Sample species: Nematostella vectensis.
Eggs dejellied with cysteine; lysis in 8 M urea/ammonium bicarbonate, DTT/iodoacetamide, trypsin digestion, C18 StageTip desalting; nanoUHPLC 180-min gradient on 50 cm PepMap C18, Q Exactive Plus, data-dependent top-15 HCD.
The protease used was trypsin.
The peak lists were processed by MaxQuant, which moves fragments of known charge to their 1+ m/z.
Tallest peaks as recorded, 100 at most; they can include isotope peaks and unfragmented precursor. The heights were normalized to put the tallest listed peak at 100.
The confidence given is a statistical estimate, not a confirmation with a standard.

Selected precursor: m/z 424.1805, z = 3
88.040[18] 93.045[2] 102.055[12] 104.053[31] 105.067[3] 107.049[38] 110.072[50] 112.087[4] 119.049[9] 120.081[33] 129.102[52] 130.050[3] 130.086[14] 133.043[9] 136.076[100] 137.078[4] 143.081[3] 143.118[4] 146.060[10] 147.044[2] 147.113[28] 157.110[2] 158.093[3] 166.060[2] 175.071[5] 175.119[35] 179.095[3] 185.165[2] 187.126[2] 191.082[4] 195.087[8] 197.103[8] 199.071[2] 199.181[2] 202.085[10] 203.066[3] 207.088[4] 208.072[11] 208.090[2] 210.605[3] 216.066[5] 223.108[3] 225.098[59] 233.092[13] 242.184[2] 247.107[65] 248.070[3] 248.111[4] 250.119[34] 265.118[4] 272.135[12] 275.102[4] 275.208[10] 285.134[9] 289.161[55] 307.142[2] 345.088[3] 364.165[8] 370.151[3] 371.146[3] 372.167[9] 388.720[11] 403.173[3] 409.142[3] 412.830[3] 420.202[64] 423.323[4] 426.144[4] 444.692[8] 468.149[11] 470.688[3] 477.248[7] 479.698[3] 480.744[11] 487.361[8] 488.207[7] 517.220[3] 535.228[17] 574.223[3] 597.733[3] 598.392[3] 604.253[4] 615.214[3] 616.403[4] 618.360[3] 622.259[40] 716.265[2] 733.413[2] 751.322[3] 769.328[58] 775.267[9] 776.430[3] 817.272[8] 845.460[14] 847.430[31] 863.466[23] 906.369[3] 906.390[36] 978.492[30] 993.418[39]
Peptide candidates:
1. NYSHFSDMNR	almost certain, 99%
Mass error: +0.0 ppm; Share of listed intensity explained: 57%; Backbone bonds with an ion: 8 of 9; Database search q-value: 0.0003; Protein match: Phosphoglucomutase-2 (NEMVEDRAFT_v1g163252, A7RVP4); Position in protein: 231-240; Observed mass: 1269.520 Da
Annotated peaks: 88.040 = imm(D), 104.053 = imm(M), 110.072 = imm(H), 112.087 = imm(R-NH3), 120.081 = imm(F), 136.076 = imm(Y), 137.078 = imm(Y) iso1, 157.110 = y1-H2O, 158.093 = y1-NH3, 175.071 = SD-CO internal, 175.119 = y1, 197.103 = SH-CO internal, 203.066 = SD internal, 207.088 = SH-H2O internal, 210.605 = y3(2+), 225.098 = SH internal, 250.119 = a2, 272.135 = y2-NH3, 285.134 = HF internal, 289.161 = y2, 372.167 = SHF internal, 403.173 = y3-NH3, 420.202 = y3, 444.692 = y7-H2O(2+), 488.207 = y8-H2O(2+), 517.220 = y4-H2O, 535.228 = y4, 604.253 = y5-H2O, 622.259 = y5, 751.322 = y6-H2O, 769.328 = y6, 906.390 = y7, 993.418 = y8